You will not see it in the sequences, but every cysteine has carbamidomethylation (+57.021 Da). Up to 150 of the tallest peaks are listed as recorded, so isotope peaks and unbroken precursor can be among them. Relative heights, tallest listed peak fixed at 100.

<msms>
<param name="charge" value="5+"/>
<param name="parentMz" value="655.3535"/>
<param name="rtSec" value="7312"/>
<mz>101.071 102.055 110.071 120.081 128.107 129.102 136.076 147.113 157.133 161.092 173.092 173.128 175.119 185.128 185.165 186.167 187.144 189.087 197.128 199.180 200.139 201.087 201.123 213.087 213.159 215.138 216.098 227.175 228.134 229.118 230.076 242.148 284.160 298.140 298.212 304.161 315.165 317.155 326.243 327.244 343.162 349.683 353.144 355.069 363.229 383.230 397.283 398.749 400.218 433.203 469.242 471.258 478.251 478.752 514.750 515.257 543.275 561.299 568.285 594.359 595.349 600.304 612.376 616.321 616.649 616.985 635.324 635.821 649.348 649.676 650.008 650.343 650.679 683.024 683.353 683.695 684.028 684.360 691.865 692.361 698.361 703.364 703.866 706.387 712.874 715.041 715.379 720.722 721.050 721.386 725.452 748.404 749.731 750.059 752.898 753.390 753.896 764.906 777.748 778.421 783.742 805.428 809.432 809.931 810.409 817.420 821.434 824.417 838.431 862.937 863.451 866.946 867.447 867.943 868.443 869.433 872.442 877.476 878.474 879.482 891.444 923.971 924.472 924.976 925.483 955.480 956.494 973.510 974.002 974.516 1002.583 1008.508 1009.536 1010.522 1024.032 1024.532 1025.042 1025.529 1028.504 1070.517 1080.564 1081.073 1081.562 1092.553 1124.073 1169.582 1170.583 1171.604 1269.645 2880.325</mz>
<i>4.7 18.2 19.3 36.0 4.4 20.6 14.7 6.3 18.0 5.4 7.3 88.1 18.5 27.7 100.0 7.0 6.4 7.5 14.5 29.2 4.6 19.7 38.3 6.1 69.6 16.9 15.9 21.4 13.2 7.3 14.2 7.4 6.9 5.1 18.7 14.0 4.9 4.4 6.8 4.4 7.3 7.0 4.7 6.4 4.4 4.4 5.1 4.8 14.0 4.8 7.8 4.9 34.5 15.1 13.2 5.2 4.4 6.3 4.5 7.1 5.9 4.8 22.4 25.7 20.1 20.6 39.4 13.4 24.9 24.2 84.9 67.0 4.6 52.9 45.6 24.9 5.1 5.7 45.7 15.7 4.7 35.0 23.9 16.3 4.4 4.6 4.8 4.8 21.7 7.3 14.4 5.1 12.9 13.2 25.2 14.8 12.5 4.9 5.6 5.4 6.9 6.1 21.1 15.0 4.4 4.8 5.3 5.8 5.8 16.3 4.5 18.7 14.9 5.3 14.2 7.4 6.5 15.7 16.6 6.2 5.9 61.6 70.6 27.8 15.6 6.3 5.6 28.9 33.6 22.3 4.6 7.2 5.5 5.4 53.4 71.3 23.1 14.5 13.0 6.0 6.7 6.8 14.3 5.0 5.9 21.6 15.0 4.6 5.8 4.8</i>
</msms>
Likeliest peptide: IVLATNIAETSITVNDIVHVVDSGLHKEER (0.99)
Mods: none; Calculated monoisotopic mass: 3271.7412 Da; Precursor error: -3.1 ppm; Matched intensity: 60%; Backbone bonds with an ion: 22 of 29; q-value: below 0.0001
Matched peaks: y1 +R 175.119, y2 +E 304.161, y3 +E 433.203, y4 +K 561.299, y5 +H 698.361, y5^2 349.683, y8 +SGL 955.480, y8^2 478.251, y9 +D 1070.517, y10 +V 1169.582, y12^2 +HV 703.364, y12^3 469.242, y13^2 +V 752.898, y14^2 +I 809.432, y15^2 +D 866.946, y16^2 +N 923.971, y16^3 616.321, y17^2 +V 973.510, y17^3 649.348, y18^2 +T 1024.032, y18^3 683.024, y19^2 +I 1080.564, y19^3 720.722, y20^2 +S 1124.073, y20^3 749.731, b2 +IV 213.159, b3 +L 326.243, b4 +A 397.283, b6 +TN 612.376, b7 +I 725.452, b6-18 594.359, b6-17 595.349, b10-17 1009.536, a2 185.165, internal LA-28 157.133, internal TS-28 161.092, internal AT 173.092, internal SI-28 173.128, internal LA 185.128, internal IT-28 187.144, internal TS 189.087, internal IT-18 197.128, internal NI-28 200.139, internal AE 201.087, internal SI 201.123, internal IT 215.138, internal TN 216.098, internal NI 228.134, internal DI 229.118, internal ND 230.076, internal TVN 315.165, internal NDI 343.162, internal LATN 400.218, imm. E 102.055, imm. H 110.071, a2+i 186.167, y8^2+i 478.752, y18^3+i 683.353, y12^2+i 703.866, y20^3+i 750.059, y14^2+i 809.931, y15^2+i 867.447, y15^2+2i 867.943, y16^2+i 924.472, y16^2+2i 924.976, y16^2+3i 925.483, y18^2+i 1024.532, y18^2+2i 1025.042, y19^2+i 1081.073, y10+i 1170.583

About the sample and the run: In terms of species, the sample is from Mus musculus. The sample: strain: E14 embryonic stem cells; material: nuclear extract; genotype: endogenous N-terminal FLAG-HA-tagged Kat6b; treatment: FLAG affinity purification, bait KAT6B; extract: anti-FLAG pull-down eluate, in-gel trypsin digest. Digestion enzyme: trypsin. MS instrument: Orbitrap Fusion Lumos | fragmentation: HCD.